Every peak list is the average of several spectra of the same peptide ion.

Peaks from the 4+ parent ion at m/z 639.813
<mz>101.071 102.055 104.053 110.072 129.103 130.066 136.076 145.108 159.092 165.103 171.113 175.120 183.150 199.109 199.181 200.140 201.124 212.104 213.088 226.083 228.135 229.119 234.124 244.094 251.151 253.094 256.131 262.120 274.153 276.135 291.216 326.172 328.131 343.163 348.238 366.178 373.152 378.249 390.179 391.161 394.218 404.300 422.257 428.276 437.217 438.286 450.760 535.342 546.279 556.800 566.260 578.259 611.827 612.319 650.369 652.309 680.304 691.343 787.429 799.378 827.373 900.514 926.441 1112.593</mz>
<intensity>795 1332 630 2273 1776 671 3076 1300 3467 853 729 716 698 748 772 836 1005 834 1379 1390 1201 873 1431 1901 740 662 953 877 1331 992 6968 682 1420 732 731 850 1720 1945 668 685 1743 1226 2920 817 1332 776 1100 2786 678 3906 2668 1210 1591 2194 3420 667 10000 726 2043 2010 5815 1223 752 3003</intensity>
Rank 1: (itraq4)-EYENFVENFQPDLHDIMK(itraq4) 0.99
Calculated mass: 2555.2246 Da | Share of listed intensity explained: 80% | From protein: High molecular weight rhoptry protein 2 (RhopH2, C0H571) | Protein positions: 502-519 | Organism: Plasmodium falciparum | Residues the ladder does not order: E7-Q10, P11-D12
Matched peaks: 680.304 [b4] | 291.216 [y1] | 827.373 [b5] | 556.800 [y8(2+)] | 650.369 [y4] | 136.076 [Y immonium] | 1112.593 [y8] | 422.257 [y2] | 535.342 [y3] | 566.260 [b3] | 110.072 [H immonium] | 612.319 [y9-NH3(2+)] | 787.429 [y5] | 799.378 [a5] | 244.094 [int EN] | 394.218 [y5(2+)] | 373.152 [int ENF-H2O] | 611.827 [y9-H2O(2+)] | 234.124 [int NF-CO] | 226.083 [int EN-H2O] | 213.088 [int PD] | 102.055 [E immonium] | 437.217 [b2] | 274.153 [b1] | 145.108 [tag ion] | 900.514 [y6] | 578.259 [int PDLHD] | 450.760 [y6(2+)] | 201.124 [int VE-CO] | 276.135 [int FQ] | 262.120 [int NF] | 229.119 [int VE] | 366.178 [int DLH] | 101.071 [Q immonium] | 926.441 [b6] | 251.151 [int LH] | 343.163 [int VEN] | 691.343 [int PDLHDI] | 391.161 [int ENF] | 326.172 [int PDL] | 390.179 [int NFQ] | 652.309 [a4] | 253.094 [int HD] | 104.053 [M immonium]

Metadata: Organism of origin: Plasmodium falciparum. Fragmentation | HCD.